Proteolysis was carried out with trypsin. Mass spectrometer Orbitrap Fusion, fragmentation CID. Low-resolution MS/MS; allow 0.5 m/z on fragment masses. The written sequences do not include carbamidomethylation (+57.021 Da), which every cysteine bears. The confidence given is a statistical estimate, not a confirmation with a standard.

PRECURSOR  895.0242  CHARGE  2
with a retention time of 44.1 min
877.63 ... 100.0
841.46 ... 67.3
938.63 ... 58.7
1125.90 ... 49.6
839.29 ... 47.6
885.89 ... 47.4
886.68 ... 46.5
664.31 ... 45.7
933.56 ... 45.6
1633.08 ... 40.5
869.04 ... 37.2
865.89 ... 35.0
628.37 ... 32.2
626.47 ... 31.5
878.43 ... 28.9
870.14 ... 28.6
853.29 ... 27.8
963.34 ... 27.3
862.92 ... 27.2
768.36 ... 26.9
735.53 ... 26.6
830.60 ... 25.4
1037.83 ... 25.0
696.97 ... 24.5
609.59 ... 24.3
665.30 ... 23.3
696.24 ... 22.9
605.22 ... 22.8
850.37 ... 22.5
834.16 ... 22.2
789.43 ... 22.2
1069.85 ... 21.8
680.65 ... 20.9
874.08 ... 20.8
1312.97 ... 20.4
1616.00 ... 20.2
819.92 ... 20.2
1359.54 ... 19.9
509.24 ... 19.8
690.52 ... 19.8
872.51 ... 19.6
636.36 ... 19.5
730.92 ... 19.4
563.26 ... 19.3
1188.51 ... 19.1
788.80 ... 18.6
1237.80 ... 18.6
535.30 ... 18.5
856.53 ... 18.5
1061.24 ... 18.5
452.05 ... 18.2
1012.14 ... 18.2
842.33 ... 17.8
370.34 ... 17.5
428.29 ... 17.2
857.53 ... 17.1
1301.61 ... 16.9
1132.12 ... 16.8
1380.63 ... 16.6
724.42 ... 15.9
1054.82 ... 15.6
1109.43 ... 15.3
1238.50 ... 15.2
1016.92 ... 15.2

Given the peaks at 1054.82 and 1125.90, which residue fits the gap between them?
The gap comes to 71.08. The residue that fits is alanine (A), residue mass 71.04.

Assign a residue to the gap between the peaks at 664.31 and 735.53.
The residue matching the gap of 71.22 is alanine (A), residue mass 71.04.

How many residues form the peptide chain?
17 residues in total.

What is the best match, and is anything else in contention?
1. VIGQHEAVVAVANAVRR | very high, 99%

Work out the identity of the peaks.
370.34 a(4)
535.30 b(5)
636.36 a(6)
664.31 b(6)
665.30 b(6) 13C
680.65 b(14)^2
735.53 b(7)
856.53 y(8)
885.89 precursor-H2O^2
933.56 b(9)
1054.82 y(10)
1125.90 y(11)
1237.80 y(12)-NH3